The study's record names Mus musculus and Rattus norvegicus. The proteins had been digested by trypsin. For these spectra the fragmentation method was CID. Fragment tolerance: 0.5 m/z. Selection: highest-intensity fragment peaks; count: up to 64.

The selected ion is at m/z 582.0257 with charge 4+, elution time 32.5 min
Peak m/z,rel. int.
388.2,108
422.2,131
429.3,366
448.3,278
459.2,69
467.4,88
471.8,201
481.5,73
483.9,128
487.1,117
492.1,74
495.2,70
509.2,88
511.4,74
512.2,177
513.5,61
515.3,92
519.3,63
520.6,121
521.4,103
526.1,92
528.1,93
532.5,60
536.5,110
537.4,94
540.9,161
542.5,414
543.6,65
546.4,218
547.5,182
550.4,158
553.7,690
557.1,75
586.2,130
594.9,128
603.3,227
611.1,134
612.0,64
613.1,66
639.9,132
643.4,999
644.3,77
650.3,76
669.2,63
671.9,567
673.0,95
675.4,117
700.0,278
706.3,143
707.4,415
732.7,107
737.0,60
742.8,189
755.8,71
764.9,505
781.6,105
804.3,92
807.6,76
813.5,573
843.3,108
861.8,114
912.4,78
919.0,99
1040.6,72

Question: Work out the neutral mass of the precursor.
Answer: M = (m/z − 1.00728) × 4 = 2324.074 Da.

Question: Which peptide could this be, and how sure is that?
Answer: VKTC[Carbamidomethyl]NPPDAGPM[Oxidation]VVHC[Carbamidomethyl]SAGVGR
Reliability: secure, 99%

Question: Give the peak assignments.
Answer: y4 388.2, y5 459.2, y6 546.4, y7 706.3, y8 843.3, y8++ 422.2, y11++ 594.9, y12+++ 429.3, y13++ 671.9, y14++ 707.4, y15++ 764.9, y16++ 813.5, y16+++ 542.5, y17++ 861.8, y18++ 919.0, y18+++ 613.1, y21+++ 742.8, b5 603.3, b8 912.4, b10 1040.6, b15+++ 540.9